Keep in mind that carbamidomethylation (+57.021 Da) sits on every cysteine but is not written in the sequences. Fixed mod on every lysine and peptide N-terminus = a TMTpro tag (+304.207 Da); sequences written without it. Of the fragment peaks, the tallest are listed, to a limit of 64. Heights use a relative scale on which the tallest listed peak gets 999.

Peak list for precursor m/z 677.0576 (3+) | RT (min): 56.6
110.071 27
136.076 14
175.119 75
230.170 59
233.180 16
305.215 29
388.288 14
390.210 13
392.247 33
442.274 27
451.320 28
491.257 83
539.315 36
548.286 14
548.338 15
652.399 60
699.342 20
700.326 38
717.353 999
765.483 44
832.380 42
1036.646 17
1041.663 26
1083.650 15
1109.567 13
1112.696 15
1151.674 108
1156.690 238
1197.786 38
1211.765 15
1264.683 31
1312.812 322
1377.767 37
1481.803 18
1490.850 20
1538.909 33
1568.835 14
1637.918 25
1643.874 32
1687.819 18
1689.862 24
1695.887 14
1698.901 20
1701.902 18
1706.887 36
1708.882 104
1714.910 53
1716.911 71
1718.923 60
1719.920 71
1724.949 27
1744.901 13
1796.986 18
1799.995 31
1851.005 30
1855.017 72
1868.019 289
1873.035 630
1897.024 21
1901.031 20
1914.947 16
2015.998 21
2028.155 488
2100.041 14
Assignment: SFLLKDPETSQR
Assignment confidence: 99%
Modified residues: only the fixed ones; Mass error: +0.4 ppm; Cleavages seen: 9 of 11; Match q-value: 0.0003; Protein's organism: Rattus norvegicus
Fragment assignments:
| m/z | ion |
|---|---|
| 175.119 | y1+ |
| 305.215 | cleaved tag |
| 390.210 | y3+ |
| 392.247 | b1+ |
| 491.257 | y4+ |
| 539.315 | b2+ |
| 548.338 | internal KD |
| 652.399 | b3+ |
| 699.342 | y6-H2O+ |
| 700.326 | y6-NH3+ |
| 717.353 | y6+ |
| 765.483 | b4+ |
| 832.380 | y7+ |
| 1197.786 | b5+ |
| 1264.683 | y8+ |
| 1312.812 | b6+ |
| 1377.767 | y9+ |
| 1490.850 | y10+ |
| 1538.909 | b8+ |
| 1637.918 | y11+ |

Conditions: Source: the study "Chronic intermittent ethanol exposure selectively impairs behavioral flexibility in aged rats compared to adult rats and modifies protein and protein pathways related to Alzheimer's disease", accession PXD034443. Sample: Rattus norvegicus. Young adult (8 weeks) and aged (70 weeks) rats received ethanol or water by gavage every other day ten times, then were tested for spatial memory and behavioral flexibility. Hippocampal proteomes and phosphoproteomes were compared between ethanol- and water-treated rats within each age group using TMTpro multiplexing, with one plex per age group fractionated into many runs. Sample details: material: hippocampus; time: young adult (8 weeks old at start); tmt mix: ethanol gavage and water gavage rats; fraction: 15. Digestion enzyme: trypsin. What were the spectra measured on? Q Exactive HF.